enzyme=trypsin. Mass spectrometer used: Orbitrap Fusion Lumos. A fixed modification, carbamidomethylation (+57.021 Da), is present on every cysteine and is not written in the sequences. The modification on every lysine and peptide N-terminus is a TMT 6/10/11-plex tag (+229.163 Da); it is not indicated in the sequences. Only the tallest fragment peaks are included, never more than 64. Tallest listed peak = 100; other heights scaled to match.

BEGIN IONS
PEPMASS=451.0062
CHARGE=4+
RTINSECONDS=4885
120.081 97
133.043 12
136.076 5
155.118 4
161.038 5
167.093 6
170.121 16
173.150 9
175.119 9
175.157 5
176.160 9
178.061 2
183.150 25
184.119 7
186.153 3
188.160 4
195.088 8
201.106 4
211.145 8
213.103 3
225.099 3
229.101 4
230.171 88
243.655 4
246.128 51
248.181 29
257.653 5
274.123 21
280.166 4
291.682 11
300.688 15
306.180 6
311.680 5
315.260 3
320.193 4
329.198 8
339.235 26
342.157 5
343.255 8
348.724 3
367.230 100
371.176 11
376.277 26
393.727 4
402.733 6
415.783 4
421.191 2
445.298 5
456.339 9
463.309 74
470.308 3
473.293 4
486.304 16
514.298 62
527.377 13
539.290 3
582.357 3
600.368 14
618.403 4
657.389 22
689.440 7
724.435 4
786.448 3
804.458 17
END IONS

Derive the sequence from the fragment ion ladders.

Neutral precursor mass: 1799.996 Da, from m/z 451.0062 at charge 4+.

y ions, from the C-terminus, starting at water plus a proton (19.018):
y1 376.277: +357.259 = K(+229.16)
y2 463.309: +87.032 = S
y3 600.368: +137.059 = H
y4 657.389: +57.021 = G
y5 804.458: +147.069 = F
The last y ion falls 996.54 short of MH+, which corresponds to an unresolved gap

Starting from a proton (1.007), the b series reads from the N-terminus:
b1 367.230: +366.223 = H with the terminal +229.16
b2 514.298: +147.068 = F
b4 724.435: +210.137 = possibly L/I + P (order not shown)

From b 724.435, y 804.458 and the neutral mass: 273.12 = possibly C(+57.02) + L/I, or S + W (order not shown)

Partial sequence: HF<gap 210.137><gap 273.12>FGHSK.

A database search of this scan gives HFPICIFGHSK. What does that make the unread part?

- PI: calculated 210.137, observed 210.137
- C[Carbamidomethyl]I: calculated 273.115, observed 273.12
Its calculated mass is 1799.991 Da, and the precursor gives 1799.996.

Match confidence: 0.99
Annotated peaks: 376.277 y1 | 463.309 y2 | 600.368 y3 | 300.688 y3²⁺ | 657.389 y4 | 329.198 y4²⁺ | 804.458 y5 | 402.733 y5²⁺ | 539.290 y7²⁺ | 367.230 b1 | 184.119 b1²⁺ | 514.298 b2 | 257.653 b2²⁺ | 306.180 b3²⁺ | 724.435 b4 | 445.298 y2-H2O | 582.357 y3-H2O | 291.682 y3-H2O²⁺ | 320.193 y4-H2O²⁺ | 786.448 y5-H2O | 393.727 y5-H2O²⁺ | 339.235 a1 | 486.304 a2 | 167.093 internal GH-CO | 183.150 internal PI-CO | 195.088 internal GH | 211.145 internal PI | 225.099 internal HS | 246.128 internal IC-CO | 274.123 internal IC | 342.157 internal FGH | 371.176 internal PIC | 421.191 internal CIF | 120.081 F immonium | 133.043 C(cam) immonium | 230.171 tag ion